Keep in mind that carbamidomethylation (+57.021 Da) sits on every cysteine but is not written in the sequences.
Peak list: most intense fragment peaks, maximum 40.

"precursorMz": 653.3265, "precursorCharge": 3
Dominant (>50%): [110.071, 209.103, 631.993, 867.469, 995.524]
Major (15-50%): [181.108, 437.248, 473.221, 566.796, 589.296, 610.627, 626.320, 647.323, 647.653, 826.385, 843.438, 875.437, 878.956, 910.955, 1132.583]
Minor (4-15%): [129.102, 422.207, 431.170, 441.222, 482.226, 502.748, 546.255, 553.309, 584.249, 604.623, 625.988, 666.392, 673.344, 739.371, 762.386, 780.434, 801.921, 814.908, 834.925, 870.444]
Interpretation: HAM[+15.9949]EVNKHQSNISYRK
Confidence in the match: very strong
PTMs: oxidation on M3 | Chemical formula: C82H132N28O26S | Theoretical neutral mass: 1956.9588 Da | Precursor error: -0.6 ppm | Matched intensity: 78% | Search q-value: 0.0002 | Species: Homo sapiens | Neutral mass: 1956.958 Da | Residues the ladder does not order: E4-V5, N6-K7, S13-K16
Fragment matches:
| m/z | ion |
|---|---|
| 110.07 | H immonium |
| 631.99 | precursor-CH4SO^3 |
| 209.10 | b2 |
| 995.52 | y8 |
| 867.47 | y7 |
| 647.65 | precursor-NH3^3 |
| 566.80 | y9^2 |
| 843.44 | y14-CH4SO^2 |
| 473.22 | b8-H2O^2 |
| 910.96 | y15^2 |
| 875.44 | y14^2 |
| 181.11 | a2 |
| 878.96 | y15-CH4SO^2 |
| 1132.58 | y9 |
| 826.39 | b7 |
| 647.32 | precursor-H2O^3 |
| 553.31 | y4 |
| 780.43 | y6 |
| 546.26 | b9^2 |
| 801.92 | y13^2 |
| 762.39 | b7-CH4SO |
| 129.10 | y1-H2O |
| 584.25 | b5 |
| 666.39 | y5 |
| 482.23 | b8^2 |

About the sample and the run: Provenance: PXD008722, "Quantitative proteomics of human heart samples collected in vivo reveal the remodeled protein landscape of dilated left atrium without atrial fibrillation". The sample material stems from Homo sapiens. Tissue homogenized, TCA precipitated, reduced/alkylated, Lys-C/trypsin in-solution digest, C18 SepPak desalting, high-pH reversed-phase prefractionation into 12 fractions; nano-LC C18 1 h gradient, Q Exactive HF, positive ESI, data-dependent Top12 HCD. The sample: material: right atrium biopsy; clinical group: mitral valve regurgitation; fraction: 11. Digestion enzyme: trypsin. The fragments were produced by HCD.